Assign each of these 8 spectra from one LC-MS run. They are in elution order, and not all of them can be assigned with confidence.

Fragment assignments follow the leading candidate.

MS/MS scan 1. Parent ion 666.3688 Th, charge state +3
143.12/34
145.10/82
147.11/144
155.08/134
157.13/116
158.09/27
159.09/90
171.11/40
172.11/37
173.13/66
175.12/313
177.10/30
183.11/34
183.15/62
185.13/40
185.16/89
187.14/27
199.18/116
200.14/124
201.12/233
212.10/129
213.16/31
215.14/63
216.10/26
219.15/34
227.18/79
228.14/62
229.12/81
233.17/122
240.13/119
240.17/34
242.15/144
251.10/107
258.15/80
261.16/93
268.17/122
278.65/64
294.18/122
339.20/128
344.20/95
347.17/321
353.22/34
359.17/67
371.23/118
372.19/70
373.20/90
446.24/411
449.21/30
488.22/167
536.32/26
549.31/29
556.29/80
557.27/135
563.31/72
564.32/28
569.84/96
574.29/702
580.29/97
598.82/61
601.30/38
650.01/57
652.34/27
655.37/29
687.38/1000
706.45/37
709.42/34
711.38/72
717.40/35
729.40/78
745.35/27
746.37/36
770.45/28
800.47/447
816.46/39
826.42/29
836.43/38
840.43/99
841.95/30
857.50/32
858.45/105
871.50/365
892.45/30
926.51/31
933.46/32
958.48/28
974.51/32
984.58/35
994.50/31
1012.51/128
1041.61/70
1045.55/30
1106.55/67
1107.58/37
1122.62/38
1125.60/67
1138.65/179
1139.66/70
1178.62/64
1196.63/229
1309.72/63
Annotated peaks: 175.12 y1 | 347.17 y3 | 446.24 y4 | 574.29 y5 | 687.38 y6 | 344.20 y6^2 | 800.47 y7 | 871.50 y8 | 984.58 y9 | 1041.61 y10 | 1138.65 y11 | 569.84 y11^2 | 258.15 b2 | 371.23 b3 | 729.40 b6 | 858.45 b7 | 1012.51 b9 | 1125.60 b10 | 563.31 b10^2 | 1196.63 b11 | 598.82 b11^2 | 1309.72 b12 | 655.37 b12^2 | 158.09 y1-NH3 | 556.29 y5-H2O | 557.27 y5-NH3 | 278.65 y5-H2O^2 | 240.13 b2-H2O | 353.22 b3-H2O | 564.32 b5-H2O | 711.38 b6-H2O | 840.43 b7-H2O | 994.50 b9-H2O | 1107.58 b10-H2O | 1178.62 b11-H2O | 816.46 b15-H2O^2 | 143.12 GL-CO internal | 155.08 PG internal | 157.13 LA-CO internal | 171.11 GL internal | 185.13 LA internal | 199.18 IL-CO internal | 200.14 QV-CO internal | 212.10 PN internal | 227.18 IL internal | 228.14 QV internal | 242.15 LQ internal | 268.17 PGL internal | 339.20 PGLA internal | 359.17 PNF internal | 488.22 PNFE internal
Top candidate: EKLPNFEPGLAILQVGDR at M+1 - 99%
Elemental formula: C90H146N24O27

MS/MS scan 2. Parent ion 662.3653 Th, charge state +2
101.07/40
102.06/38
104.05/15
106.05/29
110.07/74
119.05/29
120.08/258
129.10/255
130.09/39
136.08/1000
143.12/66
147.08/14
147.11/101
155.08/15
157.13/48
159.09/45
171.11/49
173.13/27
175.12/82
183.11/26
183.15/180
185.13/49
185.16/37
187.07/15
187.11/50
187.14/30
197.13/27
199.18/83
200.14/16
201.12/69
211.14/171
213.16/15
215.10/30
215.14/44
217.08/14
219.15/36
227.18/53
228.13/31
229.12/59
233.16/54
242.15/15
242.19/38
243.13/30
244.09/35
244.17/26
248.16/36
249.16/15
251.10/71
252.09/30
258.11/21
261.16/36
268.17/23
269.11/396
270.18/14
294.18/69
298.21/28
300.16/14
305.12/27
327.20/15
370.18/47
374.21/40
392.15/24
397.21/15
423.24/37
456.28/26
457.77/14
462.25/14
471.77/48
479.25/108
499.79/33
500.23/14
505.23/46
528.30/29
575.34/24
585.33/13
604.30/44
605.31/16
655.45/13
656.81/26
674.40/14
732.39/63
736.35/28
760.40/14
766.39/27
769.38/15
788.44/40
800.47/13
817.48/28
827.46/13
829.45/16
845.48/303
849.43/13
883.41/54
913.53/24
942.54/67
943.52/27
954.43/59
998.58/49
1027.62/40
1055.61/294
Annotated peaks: 106.05 y1 | 269.11 y2 | 479.25 y4 | 242.19 b2 | 456.28 b4 | 585.33 b5 | 732.39 b6 | 845.48 b7 | 423.24 b7^2 | 942.54 b8 | 471.77 b8^2 | 1055.61 b9 | 528.30 b9^2 | 251.10 y2-H2O | 827.46 b7-H2O | 817.48 a7 | 1027.62 a9 | 183.15 LP-CO internal | 187.11 VD-CO internal | 211.14 LP internal | 215.10 VD internal | 233.16 FL-CO internal | 261.16 FL internal | 374.21 PIY internal | 392.15 DEF internal | 505.23 DEFL internal | 102.06 imm(E) | 120.08 imm(F) | 136.08 imm(Y)
Top candidate: LKVDEFLPIYS - 99%
Elemental formula: C64H98N12O18

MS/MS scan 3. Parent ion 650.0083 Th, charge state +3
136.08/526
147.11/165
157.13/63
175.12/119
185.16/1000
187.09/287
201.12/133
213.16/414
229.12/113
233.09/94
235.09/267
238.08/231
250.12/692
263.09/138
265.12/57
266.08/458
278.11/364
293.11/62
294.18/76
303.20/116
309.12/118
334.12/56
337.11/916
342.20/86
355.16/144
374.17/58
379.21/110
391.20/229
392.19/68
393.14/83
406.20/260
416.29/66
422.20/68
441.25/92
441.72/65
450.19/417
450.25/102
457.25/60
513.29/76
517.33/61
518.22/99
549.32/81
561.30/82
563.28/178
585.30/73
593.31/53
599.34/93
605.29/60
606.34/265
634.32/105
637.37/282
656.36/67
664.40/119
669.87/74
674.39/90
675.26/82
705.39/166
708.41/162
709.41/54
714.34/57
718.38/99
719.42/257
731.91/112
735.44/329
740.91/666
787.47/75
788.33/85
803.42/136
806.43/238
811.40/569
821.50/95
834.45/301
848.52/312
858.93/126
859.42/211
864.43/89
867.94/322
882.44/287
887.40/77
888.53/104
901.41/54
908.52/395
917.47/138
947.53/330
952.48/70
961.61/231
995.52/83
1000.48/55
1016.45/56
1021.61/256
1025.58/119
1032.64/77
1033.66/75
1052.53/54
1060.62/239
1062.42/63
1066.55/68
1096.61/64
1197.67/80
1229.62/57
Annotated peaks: 175.12 y1 | 379.21 y3 | 450.25 y4 | 549.32 y5 | 606.34 y6 | 719.42 y7 | 834.45 y8 | 947.53 y9 | 1060.62 y10 | 1197.67 y11 | 599.34 y11^2 | 656.36 y12^2 | 803.42 y14^2 | 867.94 y15^2 | 917.47 y16^2 | 213.16 b2 | 342.20 b3 | 887.40 b7 | 1000.48 b8 | 858.93 y15-H2O^2 | 859.42 y15-NH3^2 | 185.16 a2 | 136.08 imm(Y)
Top candidate: IVEYMNHLIDLGVAGFR at M+1 - 99%
Elemental formula: C89H139N23O24S

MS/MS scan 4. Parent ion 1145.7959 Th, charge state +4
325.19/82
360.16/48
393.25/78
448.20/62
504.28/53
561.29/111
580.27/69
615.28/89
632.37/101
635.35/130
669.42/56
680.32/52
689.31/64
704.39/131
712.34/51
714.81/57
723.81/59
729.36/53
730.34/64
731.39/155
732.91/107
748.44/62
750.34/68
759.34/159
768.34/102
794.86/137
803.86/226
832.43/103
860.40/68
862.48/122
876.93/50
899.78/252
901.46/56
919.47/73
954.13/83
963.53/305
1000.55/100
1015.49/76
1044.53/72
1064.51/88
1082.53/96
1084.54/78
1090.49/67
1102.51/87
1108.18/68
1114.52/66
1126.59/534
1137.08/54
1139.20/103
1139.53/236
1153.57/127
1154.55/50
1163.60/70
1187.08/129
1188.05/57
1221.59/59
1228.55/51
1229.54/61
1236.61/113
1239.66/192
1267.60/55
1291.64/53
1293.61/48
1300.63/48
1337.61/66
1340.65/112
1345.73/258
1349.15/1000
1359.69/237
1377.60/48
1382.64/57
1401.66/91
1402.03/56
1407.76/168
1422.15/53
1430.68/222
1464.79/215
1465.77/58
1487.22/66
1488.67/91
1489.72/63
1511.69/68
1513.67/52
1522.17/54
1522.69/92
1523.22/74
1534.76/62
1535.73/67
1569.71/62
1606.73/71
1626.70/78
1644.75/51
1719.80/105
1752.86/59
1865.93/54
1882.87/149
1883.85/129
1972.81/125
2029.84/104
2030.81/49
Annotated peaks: 504.28 y4 | 632.37 y5 | 1000.55 y9 | 1163.60 y10 | 1291.64 y11 | 1534.76 y13 | 561.29 y14^3 | 1752.86 y15 | 876.93 y15^2 | 1865.93 y16 | 1187.08 y20^2 | 1236.61 y21^2 | 1300.63 y22^2 | 1349.15 y23^2 | 899.78 y23^3 | 1430.68 y24^2 | 954.13 y24^3 | 1487.22 y25^2 | 1015.49 y26^3 | 1377.60 b12 | 689.31 b12^2 | 768.34 b14^2 | 1606.73 b15 | 803.86 b15^2 | 1719.80 b16 | 860.40 b16^2 | 1882.87 b17 | 1154.55 b21^2 | 1523.22 b27^2 | 1644.75 b29^2 | 1340.65 y23-NH3^2 | 1422.15 y24-NH3^2 | 360.16 b3-H2O | 1228.55 b11-H2O | 1229.54 b11-NH3 | 615.28 b11-NH3^2 | 680.32 b12-H2O^2 | 723.81 b13-H2O^2 | 759.34 b14-H2O^2 | 794.86 b15-H2O^2 | 325.19 PQV internal
Top candidate: ETFPNATDRDVMSAALYPQVTNEYLAFNEQYGPVDKLDTR at M+1 - 90%
Elemental formula: C202H304N52O68S

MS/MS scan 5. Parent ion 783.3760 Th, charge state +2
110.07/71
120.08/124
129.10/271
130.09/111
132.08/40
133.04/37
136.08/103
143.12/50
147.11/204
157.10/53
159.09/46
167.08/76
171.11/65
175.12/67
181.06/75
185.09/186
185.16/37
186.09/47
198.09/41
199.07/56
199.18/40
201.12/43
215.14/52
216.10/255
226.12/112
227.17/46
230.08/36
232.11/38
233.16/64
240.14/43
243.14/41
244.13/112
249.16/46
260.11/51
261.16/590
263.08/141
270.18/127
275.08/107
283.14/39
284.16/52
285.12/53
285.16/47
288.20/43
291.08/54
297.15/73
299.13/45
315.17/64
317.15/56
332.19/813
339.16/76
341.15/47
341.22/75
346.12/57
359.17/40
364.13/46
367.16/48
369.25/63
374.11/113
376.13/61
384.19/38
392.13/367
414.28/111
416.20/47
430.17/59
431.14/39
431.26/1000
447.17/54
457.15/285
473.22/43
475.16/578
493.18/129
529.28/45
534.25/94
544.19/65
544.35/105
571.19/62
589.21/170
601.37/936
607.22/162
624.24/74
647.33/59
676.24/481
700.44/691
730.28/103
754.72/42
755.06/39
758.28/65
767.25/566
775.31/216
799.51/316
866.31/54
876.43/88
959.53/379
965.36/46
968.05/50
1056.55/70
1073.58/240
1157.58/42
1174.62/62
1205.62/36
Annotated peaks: 147.11 y1 | 261.16 y2 | 332.19 y3 | 431.26 y4 | 544.35 y5 | 601.37 y6 | 700.44 y7 | 799.51 y8 | 959.53 y9 | 1073.58 y10 | 1174.62 y11 | 291.08 b2 | 392.13 b3 | 493.18 b4 | 607.22 b5 | 767.25 b6 | 866.31 b7 | 129.10 y1-H2O | 130.09 y1-NH3 | 244.13 y2-NH3 | 315.17 y3-NH3 | 1056.55 y10-NH3 | 475.16 b4-H2O | 589.21 b5-H2O | 263.08 a2 | 364.13 a3 | 143.12 GI-CO internal | 157.10 VG internal | 171.11 GI internal | 186.09 AN internal | 198.09 TN-H2O internal | 216.10 TN internal | 232.11 C[+57.0215]V-CO internal | 260.11 C[+57.0215]V internal | 270.18 VGI internal | 275.08 NC[+57.0215] internal | 285.16 VAN internal | 299.13 TTN-H2O internal | 317.15 TTN internal | 341.22 GIVA internal | 359.17 C[+57.0215]VV internal | 369.25 VVGI internal | 376.13 TNC[+57.0215] internal | 416.20 C[+57.0215]VVG internal | 473.22 NC[+57.0215]VV internal | 120.08 imm(F) | 133.04 imm(C(cam))
Top candidate: C[+39.9949]FTTNC[+57.0215]VVGIVANK - 75%

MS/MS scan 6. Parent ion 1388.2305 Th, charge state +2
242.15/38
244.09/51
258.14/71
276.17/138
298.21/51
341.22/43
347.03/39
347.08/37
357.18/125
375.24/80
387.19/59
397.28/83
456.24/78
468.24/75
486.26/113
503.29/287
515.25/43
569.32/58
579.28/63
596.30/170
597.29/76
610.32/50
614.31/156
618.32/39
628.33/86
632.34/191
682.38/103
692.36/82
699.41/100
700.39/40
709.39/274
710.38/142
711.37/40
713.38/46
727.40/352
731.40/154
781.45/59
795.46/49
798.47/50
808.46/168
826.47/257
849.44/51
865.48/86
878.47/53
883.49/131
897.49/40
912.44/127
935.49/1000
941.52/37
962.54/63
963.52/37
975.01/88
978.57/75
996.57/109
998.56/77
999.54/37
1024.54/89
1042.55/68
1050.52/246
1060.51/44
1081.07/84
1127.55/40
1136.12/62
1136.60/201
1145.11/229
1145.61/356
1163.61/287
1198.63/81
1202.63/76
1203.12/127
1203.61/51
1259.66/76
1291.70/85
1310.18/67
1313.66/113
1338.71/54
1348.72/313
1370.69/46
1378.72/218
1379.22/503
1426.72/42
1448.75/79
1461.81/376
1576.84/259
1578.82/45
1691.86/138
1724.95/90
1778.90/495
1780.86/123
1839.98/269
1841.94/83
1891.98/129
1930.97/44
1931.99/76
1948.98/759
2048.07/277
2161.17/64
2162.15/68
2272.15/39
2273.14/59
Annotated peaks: 276.17 y2 | 375.24 y3 | 503.29 y4 | 632.34 y5 | 731.40 y6 | 878.47 y7 | 935.49 y8 | 1050.52 y9 | 1163.61 y10 | 1291.70 y11 | 1348.72 y12 | 1461.81 y13 | 1576.84 y14 | 1691.86 y15 | 1778.90 y16 | 1891.98 y17 | 1948.98 y18 | 975.01 y18^2 | 2048.07 y19 | 1024.54 y19^2 | 2161.17 y20 | 1081.07 y20^2 | 1145.11 y21^2 | 1202.63 y22^2 | 258.14 b3 | 486.26 b5 | 614.31 b6 | 727.40 b7 | 826.47 b8 | 883.49 b9 | 996.57 b10 | 1198.63 b12 | 1313.66 b13 | 1426.72 b14 | 1724.95 b17 | 1839.98 b18 | 2272.15 b22 | 1136.60 b22^2 | 1145.61 y10-H2O | 1930.97 y18-H2O | 1931.99 y18-NH3 | 468.24 b5-H2O | 596.30 b6-H2O | 597.29 b6-NH3 | 709.39 b7-H2O | 710.38 b7-NH3 | 808.46 b8-H2O | 865.48 b9-H2O | 978.57 b10-H2O | 798.47 a8 | 1378.72 prec-H2O^2 | 1379.22 prec-NH3^2 | 242.15 QL internal | 244.09 DQ internal | 341.22 QLV internal | 357.18 LDQ internal | 387.19 GTLD internal | 456.24 DQLV internal | 1203.12 y22^2 iso1 | 2273.14 b22 iso1
Top candidate: VGTLDQLVGLSDDLGKLDGFVEQVTR at M+1 - 99%
Elemental formula: C121H200N32O42

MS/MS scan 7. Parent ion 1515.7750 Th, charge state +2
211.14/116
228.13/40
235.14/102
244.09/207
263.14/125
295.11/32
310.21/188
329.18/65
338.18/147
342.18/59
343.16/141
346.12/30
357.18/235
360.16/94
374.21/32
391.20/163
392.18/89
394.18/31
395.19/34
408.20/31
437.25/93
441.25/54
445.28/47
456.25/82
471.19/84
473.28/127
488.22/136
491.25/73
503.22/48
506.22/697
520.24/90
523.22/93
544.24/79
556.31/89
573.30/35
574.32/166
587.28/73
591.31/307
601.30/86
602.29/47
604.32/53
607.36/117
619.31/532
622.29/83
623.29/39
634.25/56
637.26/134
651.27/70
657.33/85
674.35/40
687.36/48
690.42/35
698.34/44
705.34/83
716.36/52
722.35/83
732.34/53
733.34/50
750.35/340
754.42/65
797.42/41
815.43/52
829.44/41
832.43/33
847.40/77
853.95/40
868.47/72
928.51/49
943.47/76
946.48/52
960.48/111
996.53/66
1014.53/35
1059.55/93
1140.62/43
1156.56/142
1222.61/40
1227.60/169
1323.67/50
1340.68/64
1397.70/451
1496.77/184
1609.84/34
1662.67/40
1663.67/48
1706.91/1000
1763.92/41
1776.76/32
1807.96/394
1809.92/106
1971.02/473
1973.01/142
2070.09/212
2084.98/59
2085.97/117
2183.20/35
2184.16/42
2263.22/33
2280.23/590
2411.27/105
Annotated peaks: 338.18 y2 | 437.25 y3 | 607.36 y5 | 754.42 y6 | 868.47 y7 | 996.53 y8 | 1156.56 y9 | 1227.60 y10 | 1340.68 y11 | 1397.70 y12 | 1496.77 y13 | 1609.84 y14 | 1706.91 y15 | 853.95 y15^2 | 1807.96 y16 | 1971.02 y17 | 2070.09 y18 | 2280.23 y20 | 1140.62 y20^2 | 2411.27 y21 | 263.14 b2 | 391.20 b3 | 506.22 b4 | 619.31 b5 | 750.35 b6 | 847.40 b7 | 960.48 b8 | 1059.55 b9 | 1222.61 b10 | 1323.67 b11 | 2263.22 y20-NH3 | 488.22 b4-H2O | 601.30 b5-H2O | 732.34 b6-H2O | 943.47 b8-NH3 | 235.14 a2 | 591.31 a5 | 722.35 a6 | 211.14 PI internal | 228.13 VQ internal | 244.09 QD internal | 310.21 PIV internal | 342.18 IMP internal | 343.16 VQD internal | 357.18 QDI internal | 360.16 DIM internal | 441.25 MPIV internal | 456.25 VQDI internal | 473.28 PIVY internal | 574.32 PIVYT internal
Top candidate: YVQDIMPIVYTPIVGLAC[+57.0215]QNFGLVYR at M+1 - 90%
Elemental formula: C141H217N33O37S2

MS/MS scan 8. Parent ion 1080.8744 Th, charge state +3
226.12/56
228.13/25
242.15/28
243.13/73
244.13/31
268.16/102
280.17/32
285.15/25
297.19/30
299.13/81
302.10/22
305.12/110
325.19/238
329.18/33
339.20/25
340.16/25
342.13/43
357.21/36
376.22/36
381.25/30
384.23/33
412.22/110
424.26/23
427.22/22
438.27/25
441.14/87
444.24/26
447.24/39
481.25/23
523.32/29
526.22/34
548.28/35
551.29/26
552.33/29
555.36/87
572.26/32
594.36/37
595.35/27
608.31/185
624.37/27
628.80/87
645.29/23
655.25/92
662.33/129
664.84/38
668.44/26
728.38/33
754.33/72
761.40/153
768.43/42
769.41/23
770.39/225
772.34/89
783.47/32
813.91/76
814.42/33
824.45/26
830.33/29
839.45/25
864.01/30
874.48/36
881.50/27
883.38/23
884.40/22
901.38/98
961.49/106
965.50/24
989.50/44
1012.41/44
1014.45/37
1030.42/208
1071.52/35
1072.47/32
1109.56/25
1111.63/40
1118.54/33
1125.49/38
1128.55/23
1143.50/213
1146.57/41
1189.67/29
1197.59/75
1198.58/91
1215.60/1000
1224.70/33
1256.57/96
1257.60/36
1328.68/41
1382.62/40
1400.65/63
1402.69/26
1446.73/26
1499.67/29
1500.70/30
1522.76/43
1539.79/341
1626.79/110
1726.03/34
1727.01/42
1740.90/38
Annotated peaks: 447.24 y3 | 548.28 y4 | 662.33 y5 | 761.40 y6 | 874.48 y7 | 989.50 y8 | 1118.54 y9 | 1215.60 y10 | 608.31 y10^2 | 1328.68 y11 | 664.84 y11^2 | 1539.79 y13 | 770.39 y13^2 | 1626.79 y14 | 813.91 y14^2 | 243.13 b2 | 772.34 b7 | 901.38 b8 | 1030.42 b9 | 1143.50 b10 | 1256.57 b11 | 1400.65 b13 | 645.29 y5-NH3 | 1197.59 y10-H2O | 1198.58 y10-NH3 | 1522.76 y13-NH3 | 526.22 b5-H2O | 655.25 b6-H2O | 754.33 b7-H2O | 883.38 b8-H2O | 1012.41 b9-H2O | 1125.49 b10-H2O | 1382.62 b13-H2O | 226.12 SGV-H2O internal | 228.13 NI internal | 244.13 SGV internal | 299.13 SPN internal | 302.10 ADD internal | 325.19 PNI internal | 357.21 ISGV internal | 412.22 LSPN internal
Top candidate: ELADDEVEEIISGVLSPNIPEDIVNTNWK at M+2 - 99%
Elemental formula: C142H224N34O52

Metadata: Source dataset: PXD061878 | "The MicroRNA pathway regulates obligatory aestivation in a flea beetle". Organism of origin: Psylliodes chrysocephalus. The protease here was trypsin. Fragmentation by HCD; spectra measured on Q Exactive.